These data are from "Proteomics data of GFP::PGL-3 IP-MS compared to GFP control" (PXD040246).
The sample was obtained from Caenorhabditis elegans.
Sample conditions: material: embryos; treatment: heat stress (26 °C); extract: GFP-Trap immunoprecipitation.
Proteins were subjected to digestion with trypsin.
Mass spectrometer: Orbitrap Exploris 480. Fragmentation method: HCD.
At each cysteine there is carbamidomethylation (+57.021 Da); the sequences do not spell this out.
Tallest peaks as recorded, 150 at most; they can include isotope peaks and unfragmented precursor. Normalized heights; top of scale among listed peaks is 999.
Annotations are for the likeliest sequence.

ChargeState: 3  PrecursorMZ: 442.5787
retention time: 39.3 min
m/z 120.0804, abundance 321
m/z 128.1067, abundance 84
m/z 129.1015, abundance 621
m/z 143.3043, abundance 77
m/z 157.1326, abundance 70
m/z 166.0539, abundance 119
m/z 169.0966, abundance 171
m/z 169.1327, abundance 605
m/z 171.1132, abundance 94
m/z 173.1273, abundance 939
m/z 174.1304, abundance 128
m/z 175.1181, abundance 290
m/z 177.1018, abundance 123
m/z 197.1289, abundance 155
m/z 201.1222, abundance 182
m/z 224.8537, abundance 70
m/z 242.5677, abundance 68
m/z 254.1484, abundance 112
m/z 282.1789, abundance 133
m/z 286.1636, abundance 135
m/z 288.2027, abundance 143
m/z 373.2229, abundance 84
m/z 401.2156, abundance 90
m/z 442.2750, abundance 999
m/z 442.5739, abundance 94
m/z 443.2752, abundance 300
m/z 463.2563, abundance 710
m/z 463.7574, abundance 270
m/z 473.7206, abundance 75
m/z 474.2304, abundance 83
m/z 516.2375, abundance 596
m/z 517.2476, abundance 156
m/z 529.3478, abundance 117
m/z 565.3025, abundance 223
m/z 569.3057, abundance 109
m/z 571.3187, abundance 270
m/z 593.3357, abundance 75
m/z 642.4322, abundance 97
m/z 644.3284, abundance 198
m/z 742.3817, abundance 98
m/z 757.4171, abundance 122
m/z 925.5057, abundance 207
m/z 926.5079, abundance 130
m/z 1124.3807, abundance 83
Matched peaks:
y1+ +R	175.1181
y4+ +PED	516.2375
y5+ +K	644.3284
y6+ +I	757.4171
y8+ +PA	925.5057
y8++	463.2563
y10++ +GF	565.3025
b2+ +PV	197.1289
b3+ +G	254.1484
b4+ +F	401.2156
b6+ +PA	569.3057
a2+	169.1327
a4+	373.2229
parent+++	442.5739
internal PA	169.0966
internal PAI	282.1789
imm. F	120.0804
y8++ isotope	463.7574
y8+ isotope	926.5079
Candidate: PVGFPAIKPEDR
Conf.: 0.99
Share of listed intensity explained: 47%
Backbone bonds with an ion: 7 of 11
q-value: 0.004
Termini: one end was not made by the enzyme
Order taken from the database: P1-V2, P5-A6, P9-D11